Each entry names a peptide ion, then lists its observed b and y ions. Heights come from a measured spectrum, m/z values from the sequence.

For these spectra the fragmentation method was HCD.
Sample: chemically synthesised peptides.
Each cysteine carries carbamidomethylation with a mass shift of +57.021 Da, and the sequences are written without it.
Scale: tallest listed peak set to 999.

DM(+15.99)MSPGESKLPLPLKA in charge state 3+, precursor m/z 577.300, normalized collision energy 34
218.150 778 y2
263.070 682 b2
319.715 135 y6^2
331.234 92 y3
376.257 31 y7^2
394.110 315 b3
428.287 999 y4
481.142 125 b4
483.821 36 y9^2
541.371 89 y5
625.379 968 y12^2
638.424 715 y6
668.895 447 y13^2
734.416 128 y14^2
751.508 142 y7
966.635 72 y9
1095.677 25 y10
1152.699 55 y11
1249.751 66 y12

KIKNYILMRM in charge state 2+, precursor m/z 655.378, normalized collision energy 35
150.058 186 y1
242.186 234 b2
306.159 92 y2
370.281 74 b3
437.200 97 y3
534.788 213 y8^2
550.284 228 y4
647.388 57 b5
663.368 340 y5
826.431 545 y6
940.474 999 y7
1068.569 718 y8
1181.653 288 y9

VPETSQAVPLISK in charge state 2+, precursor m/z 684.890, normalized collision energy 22
147.113 16 y1
197.128 56 b2
234.145 130 y2
326.171 89 b3
347.229 28 y3
427.219 28 b4
514.251 27 b5
557.366 342 y5
635.356 999 y12^2
642.309 55 b6
656.434 69 y6
713.346 104 b7
727.471 93 y7
812.415 200 b8
855.530 61 y8
942.562 120 y9
1022.552 22 b10
1043.609 152 y10
1135.636 86 b11
1172.652 120 y11
1222.668 19 b12
1269.705 22 y12

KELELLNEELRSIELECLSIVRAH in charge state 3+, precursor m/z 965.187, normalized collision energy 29
156.077 568 y1
227.114 79 y2
258.145 150 b2
371.229 240 b3
383.215 96 y3
478.261 47 y8^2
482.283 167 y4
485.266 48 b8^2
500.271 181 b4
542.782 59 y9^2
599.324 54 y10^2
613.356 260 b5
663.845 68 y11^2
682.399 420 y6
684.380 81 b11^2
726.440 216 b6
727.896 104 b12^2
784.438 180 b13^2
795.484 188 y7
841.954 61 y14^2
848.959 263 b14^2
898.496 380 y15^2
905.501 264 b15^2
955.514 398 y8
963.017 211 y16^2
970.023 230 b16^2
1027.539 266 y17^2
1050.038 128 b17^2
1084.557 999 y9
1084.560 999 y18^2
1098.568 102 b9
1106.580 133 b18^2
1141.102 845 y19^2
1150.096 66 b19^2
1197.641 780 y10
1197.644 780 y20^2
1206.638 54 b20^2
1262.165 367 y21^2
1318.707 599 y22^2
1326.683 97 y11
1334.223 79 b22^2
1369.741 99 b23^2
1383.229 350 y23^2

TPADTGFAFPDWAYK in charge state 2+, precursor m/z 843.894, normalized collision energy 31
147.113 184 y1
199.108 415 b2
270.145 268 b3
310.176 425 y2
381.213 227 y3
385.172 574 b4
486.219 166 b5
543.241 80 b6
567.293 406 y4
682.320 50 y5
690.309 98 b7
761.346 170 b8
779.372 999 y6
793.370 237 y14^2
908.415 157 b9
926.441 404 y7
997.478 381 y8
1120.495 92 b11
1144.546 192 y9
1201.568 358 y10
1302.615 240 y11
1306.574 11 b12
1377.611 9 b13
1417.642 153 y12
1488.679 123 y13
1585.732 10 y14

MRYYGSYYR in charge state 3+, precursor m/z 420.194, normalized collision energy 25
144.578 5 b2^2
169.595 13 y2^2
175.119 185 y1
226.110 13 b3^2
251.126 141 y3^2
288.149 208 b2
294.642 112 y4^2
307.641 10 b4^2
323.153 26 y5^2
336.152 40 b5^2
338.182 999 y2
379.668 34 b6^2
404.685 8 y6^2
451.212 367 b3
501.246 867 y3
564.267 246 y8^2
588.278 561 y4
614.276 217 b4
645.299 582 y5
671.297 442 b5
758.329 222 b6
808.362 21 y6
921.392 11 b7

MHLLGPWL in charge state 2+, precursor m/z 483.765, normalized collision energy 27
132.102 866 y1
269.107 275 b2
318.181 178 y2
325.178 127 b6^2
382.191 373 b3
415.234 89 y3
418.218 257 b7^2
472.255 91 y4
495.275 292 b4
552.296 894 b5
649.349 552 b6
835.428 999 b7

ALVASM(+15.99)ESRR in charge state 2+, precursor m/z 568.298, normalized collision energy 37
175.119 553 y1
185.128 999 b2
284.197 451 b3
355.234 104 b4
418.252 186 y3
426.703 35 y7^2
476.237 100 y8^2
547.295 76 y4
694.330 20 y5
852.399 77 y7
951.468 27 y8
961.477 29 b9

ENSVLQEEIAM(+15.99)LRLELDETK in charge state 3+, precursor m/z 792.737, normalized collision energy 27
147.113 186 y1
244.093 190 b2
248.160 118 y2
331.125 144 b3
377.203 138 y3
430.193 179 b4
667.853 127 y11^2
724.395 136 y12^2
788.916 291 y13^2
853.438 636 y14^2
917.467 963 y15^2
974.009 999 y16^2
1023.543 193 y17^2
1067.059 246 y18^2

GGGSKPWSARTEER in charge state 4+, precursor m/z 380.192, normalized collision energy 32
115.050 71 b2
172.072 3 b3
175.119 73 y1
259.104 1 b4
283.479 1 y7^3
304.162 110 y2
345.680 6 y5^2
377.856 56 y9^3
381.199 38 y6^2
414.704 2 b9^2
420.555 29 y10^3
424.715 179 y7^2
433.204 6 y3
449.565 10 y11^3
468.572 26 y12^3
484.251 2 b6
487.580 12 y13^3
492.754 11 b10^2
517.754 118 y8^2
534.252 23 y4
543.278 2 b11^2
566.281 999 y9^2
630.328 28 y10^2
673.844 6 y11^2
702.355 2 y12^2
828.400 42 b9
848.422 4 y7
1034.501 1 y8